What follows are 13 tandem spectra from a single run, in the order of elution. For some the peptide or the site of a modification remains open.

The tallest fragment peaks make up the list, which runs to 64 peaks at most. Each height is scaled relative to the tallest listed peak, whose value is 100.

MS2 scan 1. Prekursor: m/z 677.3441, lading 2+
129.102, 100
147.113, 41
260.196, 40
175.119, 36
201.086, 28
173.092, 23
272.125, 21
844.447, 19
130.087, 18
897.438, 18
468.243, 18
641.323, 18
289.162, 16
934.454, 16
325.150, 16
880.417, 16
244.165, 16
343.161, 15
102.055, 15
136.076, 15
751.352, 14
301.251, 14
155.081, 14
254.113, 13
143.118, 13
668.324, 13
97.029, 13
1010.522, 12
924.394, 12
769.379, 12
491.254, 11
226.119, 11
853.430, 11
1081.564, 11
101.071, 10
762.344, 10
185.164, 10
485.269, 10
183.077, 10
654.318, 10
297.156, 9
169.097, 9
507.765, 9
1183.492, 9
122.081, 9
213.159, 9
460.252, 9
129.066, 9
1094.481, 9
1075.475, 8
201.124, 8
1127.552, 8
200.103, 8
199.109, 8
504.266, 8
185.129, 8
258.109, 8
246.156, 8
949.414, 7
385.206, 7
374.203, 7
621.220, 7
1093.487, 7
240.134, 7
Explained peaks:
147.11 y_1
260.20 y_2
504.27 y_4
641.32 y_5
769.38 y_6
897.44 y_7
1010.52 y_8
1081.56 y_9
201.09 b_2
272.13 b_3
343.16 b_4
1093.49 b_10
129.10 y_1-H2O
130.09 y_1-NH3
880.42 y_7-NH3
183.08 b_2-H2O
254.11 b_3-H2O
325.15 b_4-H2O
1075.48 b_10-H2O
102.06 a_1
173.09 a_2
668.32 precursor-NH3^2
101.07 immonium Q
1094.48 b_10 13C
Top hit: EAAALQQHEDIK selected as M+1 (confidence 0.99)
PTMs: none | Formula: C57H93N17O21 | Residues the ladder does not order: E1-A2, E9-D10

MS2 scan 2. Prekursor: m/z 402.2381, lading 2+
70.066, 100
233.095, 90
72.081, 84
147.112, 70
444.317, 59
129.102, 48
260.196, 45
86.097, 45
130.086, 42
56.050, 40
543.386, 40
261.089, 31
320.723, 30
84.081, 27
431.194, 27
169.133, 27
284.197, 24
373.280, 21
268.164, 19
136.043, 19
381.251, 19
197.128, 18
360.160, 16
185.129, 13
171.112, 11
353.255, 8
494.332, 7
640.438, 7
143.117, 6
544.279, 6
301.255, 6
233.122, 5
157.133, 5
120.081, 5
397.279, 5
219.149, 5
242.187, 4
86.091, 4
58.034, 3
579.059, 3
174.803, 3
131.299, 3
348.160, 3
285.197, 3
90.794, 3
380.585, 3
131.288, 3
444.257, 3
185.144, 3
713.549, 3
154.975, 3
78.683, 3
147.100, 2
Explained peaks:
147.11 y_1
260.20 y_2
373.28 y_3
444.32 y_4
543.39 y_5
640.44 y_6
320.72 y_6^2
261.09 b_2
360.16 b_3
431.19 b_4
544.28 b_5
129.10 y_1-H2O
130.09 y_1-NH3
242.19 y_2-H2O
136.04 a_1
233.10 a_2
143.12 int VA-CO
157.13 int AL-CO
169.13 int PV-CO
171.11 int VA
185.13 int AL
197.13 int PV
268.16 int PVA
284.20 int VAL
381.25 int PVAL
397.28 int VALL
494.33 int PVALL
70.07 immonium P
72.08 immonium V
84.08 immonium K-NH3
86.10 immonium L/I
Top hit: M(diox)PVALLK (confidence 0.90)
PTMs: dioxidation on M1 | Formula: C36H66N8O10S | Residues the ladder does not order: none

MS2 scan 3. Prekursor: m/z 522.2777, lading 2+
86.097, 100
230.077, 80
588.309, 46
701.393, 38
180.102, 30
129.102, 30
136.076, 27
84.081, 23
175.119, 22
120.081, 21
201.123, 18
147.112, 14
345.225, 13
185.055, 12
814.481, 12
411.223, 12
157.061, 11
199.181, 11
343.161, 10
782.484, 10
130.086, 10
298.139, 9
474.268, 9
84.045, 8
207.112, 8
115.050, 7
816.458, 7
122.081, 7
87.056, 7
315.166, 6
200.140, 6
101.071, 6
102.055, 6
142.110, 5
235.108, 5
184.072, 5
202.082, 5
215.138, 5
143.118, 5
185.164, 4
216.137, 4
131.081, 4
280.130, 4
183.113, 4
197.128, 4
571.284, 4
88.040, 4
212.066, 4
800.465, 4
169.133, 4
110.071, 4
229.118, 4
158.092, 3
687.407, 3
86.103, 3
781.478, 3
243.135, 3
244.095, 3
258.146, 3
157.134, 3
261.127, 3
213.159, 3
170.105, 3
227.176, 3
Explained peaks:
175.12 y_1
345.23 y_3
474.27 y_4
588.31 y_5
701.39 y_6
814.48 y_7
230.08 b_2
343.16 b_3
158.09 y_1-NH3
571.28 y_5-NH3
212.07 b_2-H2O
87.06 a_1
202.08 a_2
315.17 a_3
199.18 int LL-CO
201.12 int N(deam)L-CO
227.18 int LL
229.12 int N(deam)L
244.10 int NE
84.05 immonium E-H2O
86.10 immonium L/I
102.06 immonium E
Top hit: NN(deam)LLNEGIR (confidence 0.70); else N(deam)NLLNEGIR (confidence 0.30)
Positional isomers that this scan does not fully resolve.

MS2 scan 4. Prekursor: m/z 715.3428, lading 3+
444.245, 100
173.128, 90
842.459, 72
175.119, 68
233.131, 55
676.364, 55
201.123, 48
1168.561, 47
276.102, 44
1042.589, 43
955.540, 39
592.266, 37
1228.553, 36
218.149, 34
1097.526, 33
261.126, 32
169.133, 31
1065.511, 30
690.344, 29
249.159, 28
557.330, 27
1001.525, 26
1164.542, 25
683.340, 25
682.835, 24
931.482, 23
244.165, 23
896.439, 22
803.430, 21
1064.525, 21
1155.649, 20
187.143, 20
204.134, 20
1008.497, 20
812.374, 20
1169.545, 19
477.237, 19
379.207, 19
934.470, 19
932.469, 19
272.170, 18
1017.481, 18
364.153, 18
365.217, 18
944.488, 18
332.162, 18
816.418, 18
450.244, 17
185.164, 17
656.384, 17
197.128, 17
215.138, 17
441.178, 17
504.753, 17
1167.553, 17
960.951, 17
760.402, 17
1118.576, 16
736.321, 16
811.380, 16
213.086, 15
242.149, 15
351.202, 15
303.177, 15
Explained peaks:
218.15 y_2
365.22 y_3
676.36 y_6
690.34 b_6
803.43 b_7
931.48 b_8
201.12 y_2-NH3
960.95 y_17-NH3^2
Top hit: FGDKLELQESGDM(ox)PDVFAK selected as M+2 (confidence 0.85)
PTMs: oxidation on M13 | Formula: C94H144N22O33S | Residues the ladder does not order: F1-E6, E9-M13, P14-V16, A18-K19

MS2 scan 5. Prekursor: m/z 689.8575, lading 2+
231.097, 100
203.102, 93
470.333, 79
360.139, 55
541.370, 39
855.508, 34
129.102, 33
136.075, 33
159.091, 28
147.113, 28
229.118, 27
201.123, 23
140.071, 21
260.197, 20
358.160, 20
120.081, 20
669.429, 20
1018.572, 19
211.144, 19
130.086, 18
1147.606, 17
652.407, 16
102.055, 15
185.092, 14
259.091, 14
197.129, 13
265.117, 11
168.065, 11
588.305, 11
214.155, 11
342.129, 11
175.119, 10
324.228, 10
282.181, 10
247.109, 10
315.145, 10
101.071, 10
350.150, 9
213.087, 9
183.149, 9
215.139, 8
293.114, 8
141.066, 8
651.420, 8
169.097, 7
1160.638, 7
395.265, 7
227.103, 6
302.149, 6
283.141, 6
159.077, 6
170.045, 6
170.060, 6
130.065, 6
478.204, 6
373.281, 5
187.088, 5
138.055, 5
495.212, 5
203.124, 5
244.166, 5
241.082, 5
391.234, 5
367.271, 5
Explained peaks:
147.11 y_1
260.20 y_2
373.28 y_3
470.33 y_4
541.37 y_5
669.43 y_6
855.51 y_7
1018.57 y_8
1147.61 y_9
231.10 b_2
360.14 b_3
129.10 y_1-H2O
130.09 y_1-NH3
652.41 y_6-NH3
213.09 b_2-H2O
342.13 b_3-H2O
203.10 a_2
169.10 int AP
183.15 int PL-CO
211.14 int PL
241.08 int EE-H2O
259.09 int EE
265.12 int EY-CO
282.18 int APL
293.11 int EY
315.15 int WQ
324.23 int PLI
350.15 int YW
395.27 int APLI
101.07 immonium Q
102.06 immonium E
136.08 immonium Y
159.09 immonium W
Top hit: TEEYWQAPLIK selected as M+1 (confidence 0.99)
PTMs: none | Formula: C65H96N14O19 | Residues the ladder does not order: T1-E2

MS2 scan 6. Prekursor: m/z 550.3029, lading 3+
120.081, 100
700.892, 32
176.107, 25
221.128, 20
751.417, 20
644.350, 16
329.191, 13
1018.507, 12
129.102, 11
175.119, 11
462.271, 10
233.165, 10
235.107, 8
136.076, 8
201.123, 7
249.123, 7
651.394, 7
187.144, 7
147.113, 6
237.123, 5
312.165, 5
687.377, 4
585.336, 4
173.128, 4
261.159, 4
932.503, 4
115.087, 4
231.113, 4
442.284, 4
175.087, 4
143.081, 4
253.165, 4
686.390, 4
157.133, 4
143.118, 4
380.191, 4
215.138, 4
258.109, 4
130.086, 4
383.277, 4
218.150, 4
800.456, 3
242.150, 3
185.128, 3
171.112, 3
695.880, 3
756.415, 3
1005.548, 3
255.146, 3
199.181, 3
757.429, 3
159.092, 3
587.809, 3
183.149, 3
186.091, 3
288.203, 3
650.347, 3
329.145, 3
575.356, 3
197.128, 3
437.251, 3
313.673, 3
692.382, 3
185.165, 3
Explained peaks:
175.12 y_1
329.19 y_3
644.35 y_5
1018.51 y_8
587.81 y_9^2
700.89 y_11^2
751.42 y_12^2
249.12 b_2
1005.55 b_8
255.15 y_2-NH3
312.17 y_3-NH3
692.38 y_11-NH3^2
231.11 b_2-H2O
437.25 b_7-H2O^2
221.13 a_2
143.12 int IG-CO
171.11 int IG
187.14 int TI-CO
197.13 int TI-H2O
215.14 int TI
383.28 int IIR
120.08 immonium F
136.08 immonium Y
159.09 immonium W
Top hit: FTIIRPYNW(ox)IGPR (confidence 0.75)

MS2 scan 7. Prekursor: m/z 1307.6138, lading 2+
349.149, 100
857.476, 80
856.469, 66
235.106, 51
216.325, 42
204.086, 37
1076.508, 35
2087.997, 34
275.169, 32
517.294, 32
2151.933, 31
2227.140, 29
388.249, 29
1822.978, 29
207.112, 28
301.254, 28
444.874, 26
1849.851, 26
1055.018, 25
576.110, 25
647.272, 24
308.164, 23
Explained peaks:
275.17 y_3
388.25 y_4
517.29 y_5
856.47 y_8
235.11 b_2
349.15 b_3
207.11 a_2
857.48 y_8 13C
Top hit: AYNLPPM(ox)DLN(deam)GSTDSYPEIELAGK selected as M+2 (confidence 0.85)
PTMs: oxidation on M7 and deamidation on N10 | Formula: C114H174N26O42S | Residues the ladder does not order: A1-Y2, L4-Y16, P17-I19, A22-K24

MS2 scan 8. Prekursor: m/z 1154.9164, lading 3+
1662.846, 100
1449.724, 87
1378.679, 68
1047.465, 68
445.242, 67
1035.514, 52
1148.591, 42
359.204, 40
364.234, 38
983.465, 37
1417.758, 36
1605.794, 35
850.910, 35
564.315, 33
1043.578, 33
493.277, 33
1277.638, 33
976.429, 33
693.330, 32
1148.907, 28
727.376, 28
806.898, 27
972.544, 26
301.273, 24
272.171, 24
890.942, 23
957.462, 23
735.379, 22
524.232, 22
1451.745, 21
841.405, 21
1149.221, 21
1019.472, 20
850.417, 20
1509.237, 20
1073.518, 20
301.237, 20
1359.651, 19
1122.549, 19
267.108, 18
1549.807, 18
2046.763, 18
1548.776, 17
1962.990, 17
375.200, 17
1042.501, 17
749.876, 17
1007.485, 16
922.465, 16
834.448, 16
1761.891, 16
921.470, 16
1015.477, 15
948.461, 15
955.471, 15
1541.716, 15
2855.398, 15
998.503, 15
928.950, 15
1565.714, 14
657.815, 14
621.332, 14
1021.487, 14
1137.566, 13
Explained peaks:
272.17 y_2
359.20 y_3
621.33 y_5
735.38 y_6
834.45 y_7
921.47 y_8
1035.51 y_9
1148.59 y_10
1277.64 y_11
1378.68 y_12
1449.72 y_13
1548.78 y_14
1605.79 y_15
1662.85 y_16
1761.89 y_17
1962.99 y_19
976.43 b_8
1047.47 b_9
524.23 b_9^2
657.82 b_12^2
693.33 b_13^2
749.88 b_14^2
806.90 b_15^2
850.42 b_16^2
983.47 b_9-CH4SO
841.41 b_16-H2O^2
890.94 b_17-H2O^2
948.46 b_19-NH3^2
1019.47 a_9
922.47 y_8 13C
Top hit: RAAEYM(ox)THAPLGALNSVGGVATEINSVNYVSPR selected as M+2 (confidence 0.85); else RAAEYM(ox)THAPLGALN(deam)SVGGVATEINSVNYVSPR selected as M+1 (confidence 0.10)
Either deamidation, or the instrument picked a heavier isotope.
PTMs: oxidation on M6 | Formula: C149H238N44O49S | Residues the ladder does not order: R1-H8, P10-G12, Y29-V30, P32-R33

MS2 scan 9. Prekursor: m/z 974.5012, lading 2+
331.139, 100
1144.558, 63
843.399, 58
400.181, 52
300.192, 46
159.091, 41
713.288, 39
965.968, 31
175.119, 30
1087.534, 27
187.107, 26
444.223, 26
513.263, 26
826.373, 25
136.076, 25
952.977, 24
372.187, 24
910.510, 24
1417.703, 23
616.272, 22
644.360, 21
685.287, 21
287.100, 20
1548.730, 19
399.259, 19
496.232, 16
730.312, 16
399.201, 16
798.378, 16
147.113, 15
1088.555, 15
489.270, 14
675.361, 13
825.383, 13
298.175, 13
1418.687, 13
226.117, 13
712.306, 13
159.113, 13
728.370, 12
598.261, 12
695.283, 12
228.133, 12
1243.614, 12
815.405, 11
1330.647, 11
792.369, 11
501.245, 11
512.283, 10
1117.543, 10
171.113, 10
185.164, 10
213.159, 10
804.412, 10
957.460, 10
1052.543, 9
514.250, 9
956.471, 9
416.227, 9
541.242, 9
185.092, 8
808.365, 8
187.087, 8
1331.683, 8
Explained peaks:
147.11 y_1
489.27 y_5
675.36 y_7
804.41 y_8
1087.53 y_10
1144.56 y_11
1243.61 y_12
1330.65 y_13
1417.70 y_14
1548.73 y_15
187.11 b_2
300.19 b_3
399.26 b_4
815.41 y_16-H2O^2
512.28 b_5-H2O
159.11 a_2
159.09 immonium W
Top hit: SVLVMSSVGPWESVGGDIK selected as M+1 (confidence 0.99)
PTMs: none | Formula: C86H139N21O28S | Residues the ladder does not order: S1-V2, P10-W11, S13-V14, G15-I18

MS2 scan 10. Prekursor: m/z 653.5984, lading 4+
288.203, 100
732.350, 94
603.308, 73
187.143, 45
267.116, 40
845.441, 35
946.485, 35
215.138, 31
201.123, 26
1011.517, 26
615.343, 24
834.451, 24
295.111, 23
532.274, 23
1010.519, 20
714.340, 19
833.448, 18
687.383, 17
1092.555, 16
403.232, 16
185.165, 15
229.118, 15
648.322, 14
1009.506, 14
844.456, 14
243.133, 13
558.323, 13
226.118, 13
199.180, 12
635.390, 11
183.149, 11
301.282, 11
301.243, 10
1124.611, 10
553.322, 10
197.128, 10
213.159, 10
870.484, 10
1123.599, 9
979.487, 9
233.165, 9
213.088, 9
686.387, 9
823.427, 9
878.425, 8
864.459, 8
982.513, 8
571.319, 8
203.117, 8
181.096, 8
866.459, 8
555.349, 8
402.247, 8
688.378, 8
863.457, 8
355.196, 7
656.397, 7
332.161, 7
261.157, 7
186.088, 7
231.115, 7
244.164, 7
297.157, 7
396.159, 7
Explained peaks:
288.20 y_2
403.23 y_3
532.27 y_4
603.31 y_5
732.35 y_6
845.44 y_7
946.49 y_8
295.11 b_2
396.16 b_3
1009.51 b_9
714.34 y_6-H2O
571.32 y_10-NH3^2
231.12 b_2-CH4SO
332.16 b_3-CH4SO
1092.56 b_10-H2O
267.12 a_2
185.17 int LV-CO
187.14 int LT-CO
197.13 int LT-H2O
201.12 int VT
213.16 int LV
215.14 int LT
229.12 int DL
243.13 int IE
Top hit: M(ox)FTSGDKILTKVDLVTIEAEDIR selected as M+1 (confidence 0.90)
PTMs: oxidation on M1 | Formula: C114H192N28O39S | Residues the ladder does not order: M1-F2, S4-L9, T10-V15, I22-R23

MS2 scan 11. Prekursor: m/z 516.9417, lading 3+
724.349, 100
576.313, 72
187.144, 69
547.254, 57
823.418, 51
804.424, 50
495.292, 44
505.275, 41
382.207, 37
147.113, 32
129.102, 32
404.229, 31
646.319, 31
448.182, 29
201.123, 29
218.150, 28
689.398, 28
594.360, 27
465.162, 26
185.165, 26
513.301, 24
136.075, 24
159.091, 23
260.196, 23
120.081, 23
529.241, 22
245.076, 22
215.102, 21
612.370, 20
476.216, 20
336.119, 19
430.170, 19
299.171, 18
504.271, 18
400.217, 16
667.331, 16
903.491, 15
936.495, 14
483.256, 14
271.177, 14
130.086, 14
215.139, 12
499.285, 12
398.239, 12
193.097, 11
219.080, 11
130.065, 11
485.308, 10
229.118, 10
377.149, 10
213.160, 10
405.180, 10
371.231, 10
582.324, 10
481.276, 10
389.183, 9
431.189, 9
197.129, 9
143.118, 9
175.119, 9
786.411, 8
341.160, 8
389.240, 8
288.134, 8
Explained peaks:
147.11 y_1
218.15 y_2
404.23 y_3
505.28 y_4
576.31 y_5
689.40 y_6
804.42 y_7
903.49 y_8
405.18 b_4
476.22 b_5
547.25 b_6
646.32 b_7
129.10 y_1-H2O
130.09 y_1-NH3
201.12 y_2-NH3
786.41 y_7-H2O
529.24 b_6-H2O
143.12 a_2
377.15 int AAM(diox)A
159.09 immonium W
Top hit: VAAM(diox)AAVVDLATWAK (confidence 0.85)
PTMs: dioxidation on M4 | Formula: C69H113N17O21S | Residues the ladder does not order: V1-M4

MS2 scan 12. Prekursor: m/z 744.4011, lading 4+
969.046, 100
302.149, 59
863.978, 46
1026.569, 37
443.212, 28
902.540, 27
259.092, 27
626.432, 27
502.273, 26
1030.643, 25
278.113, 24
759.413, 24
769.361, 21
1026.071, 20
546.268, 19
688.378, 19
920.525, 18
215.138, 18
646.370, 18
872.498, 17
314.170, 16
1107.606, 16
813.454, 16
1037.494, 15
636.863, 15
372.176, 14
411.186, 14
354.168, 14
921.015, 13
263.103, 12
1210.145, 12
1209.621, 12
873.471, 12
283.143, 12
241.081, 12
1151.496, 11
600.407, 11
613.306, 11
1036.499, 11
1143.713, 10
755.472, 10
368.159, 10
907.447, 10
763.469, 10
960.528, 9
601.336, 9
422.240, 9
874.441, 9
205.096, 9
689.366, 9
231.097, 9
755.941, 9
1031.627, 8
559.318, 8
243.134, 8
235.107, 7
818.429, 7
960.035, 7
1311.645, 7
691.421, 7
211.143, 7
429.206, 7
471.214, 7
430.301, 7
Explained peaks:
626.43 y_5
755.47 y_6
902.54 y_7
1030.64 y_8
1143.71 y_9
691.42 y_11^2
755.94 y_12^2
813.45 y_13^2
863.98 y_14^2
920.53 y_15^2
969.05 y_16^2
646.37 y_16^3
1026.07 y_17^2
1107.61 y_18^2
1209.62 y_20^2
314.17 b_3
443.21 b_4
1037.49 b_9
960.04 y_16-H2O^2
960.53 y_16-NH3^2
205.10 int GF
211.14 int PL
215.14 int LT
231.10 int ET
241.08 int EE-H2O
243.13 int IE
259.09 int EE
278.11 int YN
354.17 int IEE-H2O
368.16 int GFY
372.18 int IEE
1026.57 y_17^2 13C
Top hit: AIEELGFYNPLTDETHLKFEPIIKR selected as M+1 (confidence 0.99)
PTMs: none | Formula: C138H213N33O40 | Residues the ladder does not order: A1-E3, G6-F7, T15-H16, P21-R25

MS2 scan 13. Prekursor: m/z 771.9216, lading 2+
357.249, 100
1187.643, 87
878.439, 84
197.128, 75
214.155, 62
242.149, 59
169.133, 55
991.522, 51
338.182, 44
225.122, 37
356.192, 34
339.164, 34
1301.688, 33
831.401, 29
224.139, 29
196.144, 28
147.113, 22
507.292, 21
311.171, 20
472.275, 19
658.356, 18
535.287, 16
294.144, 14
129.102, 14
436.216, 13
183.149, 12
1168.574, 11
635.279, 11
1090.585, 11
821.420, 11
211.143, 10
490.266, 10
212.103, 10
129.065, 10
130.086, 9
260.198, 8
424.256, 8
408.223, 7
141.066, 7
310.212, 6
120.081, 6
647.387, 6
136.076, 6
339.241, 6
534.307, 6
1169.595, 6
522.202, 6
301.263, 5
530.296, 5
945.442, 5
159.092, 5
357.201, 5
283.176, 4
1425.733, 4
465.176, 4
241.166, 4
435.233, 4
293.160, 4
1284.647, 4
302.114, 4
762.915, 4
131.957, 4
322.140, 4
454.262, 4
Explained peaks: no assignments
Top hit: no confident match

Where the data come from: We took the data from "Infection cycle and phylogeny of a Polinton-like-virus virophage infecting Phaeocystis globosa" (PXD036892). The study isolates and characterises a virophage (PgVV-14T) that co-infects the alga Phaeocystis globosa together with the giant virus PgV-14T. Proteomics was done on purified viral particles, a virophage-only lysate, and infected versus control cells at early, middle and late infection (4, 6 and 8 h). The sample: method: Q Exactive HF. The peptides come from proteins digested with trypsin. Fragmentation mode: HCD.